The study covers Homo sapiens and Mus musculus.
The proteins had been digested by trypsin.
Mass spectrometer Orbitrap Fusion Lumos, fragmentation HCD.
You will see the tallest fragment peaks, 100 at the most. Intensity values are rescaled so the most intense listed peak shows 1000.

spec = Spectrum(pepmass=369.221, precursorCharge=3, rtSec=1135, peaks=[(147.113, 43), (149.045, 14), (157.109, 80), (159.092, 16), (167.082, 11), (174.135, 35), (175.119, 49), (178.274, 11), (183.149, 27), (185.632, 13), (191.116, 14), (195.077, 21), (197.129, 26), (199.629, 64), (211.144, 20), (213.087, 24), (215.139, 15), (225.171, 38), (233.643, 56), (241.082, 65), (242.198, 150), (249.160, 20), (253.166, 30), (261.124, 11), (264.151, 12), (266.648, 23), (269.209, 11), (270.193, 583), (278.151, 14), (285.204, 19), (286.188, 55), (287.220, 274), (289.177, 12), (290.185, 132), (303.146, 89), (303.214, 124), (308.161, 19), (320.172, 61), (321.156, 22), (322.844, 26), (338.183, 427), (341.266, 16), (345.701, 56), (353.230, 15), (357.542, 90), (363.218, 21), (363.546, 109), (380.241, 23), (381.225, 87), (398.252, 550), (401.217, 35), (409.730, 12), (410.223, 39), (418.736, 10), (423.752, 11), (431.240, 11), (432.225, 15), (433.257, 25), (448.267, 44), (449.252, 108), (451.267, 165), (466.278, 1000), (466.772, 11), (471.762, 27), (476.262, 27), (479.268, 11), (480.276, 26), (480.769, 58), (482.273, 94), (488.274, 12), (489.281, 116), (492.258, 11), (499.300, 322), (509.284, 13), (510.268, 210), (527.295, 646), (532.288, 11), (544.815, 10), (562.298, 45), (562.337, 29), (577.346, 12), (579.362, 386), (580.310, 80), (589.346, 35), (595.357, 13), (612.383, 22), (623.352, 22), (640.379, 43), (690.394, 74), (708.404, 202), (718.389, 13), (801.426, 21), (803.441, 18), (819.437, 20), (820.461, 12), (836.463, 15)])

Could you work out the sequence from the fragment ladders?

Converting the precursor at m/z 369.221 (3+) to neutral mass gives 1104.641 Da.

y series, C-terminal residue first, counted from water plus a proton (19.018):
y1 147.113: +128.095 = K
y2 303.214: +156.101 = R
y3 466.278: +163.064 = Y
y4 579.362: +113.084 = L/I
y5 708.404: +129.042 = E
y6 836.463: +128.059 = Q
Delta mass, final y ion to intact peptide (MH+): 269.19 = a gap, perhaps L/I + R

b ladder, starting at 1.007 for a proton, read from the N-terminus:
b2 270.193: +269.186 = a gap, perhaps L/I + R
b3 398.252: +128.059 = Q
b4 527.295: +129.043 = E
b5 640.379: +113.084 = L/I
b6 803.441: +163.062 = Y
Spacing between the final b ion and MH+ minus water: 284.20 = a gap, perhaps K + R

Result: [269.186]QELYRK, incomplete where a mass is shown. Read L as L or I.

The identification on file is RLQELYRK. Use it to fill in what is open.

269.186: RL, 269.185 by calculation
Total: 1104.640 Da calculated, 1104.641 Da from the precursor.

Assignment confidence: 99%
Identified fragments:
147.11: y1
303.21: y2
466.28: y3
233.64: y3 2+
579.36: y4
290.19: y4 2+
708.40: y5
836.46: y6
418.74: y6 2+
270.19: b2
398.25: b3
199.63: b3 2+
527.30: b4
264.15: b4 2+
640.38: b5
803.44: b6
480.28: b7 2+
285.20: y2-H2O
286.19: y2-NH3
448.27: y3-H2O
449.25: y3-NH3
562.34: y4-NH3
690.39: y5-H2O
345.70: y5-H2O 2+
819.44: y6-NH3
409.73: y6-H2O 2+
410.22: y6-NH3 2+
253.17: b2-NH3
380.24: b3-H2O
381.23: b3-NH3
191.12: b3-NH3 2+
509.28: b4-H2O
510.27: b4-NH3
623.35: b5-NH3
471.76: b7-NH3 2+
242.20: a2
499.30: a4
612.38: a5
363.22: parent-H2O 3+
363.55: parent-NH3 3+
320.17: int YR
433.26: int LYR
562.30: int ELYR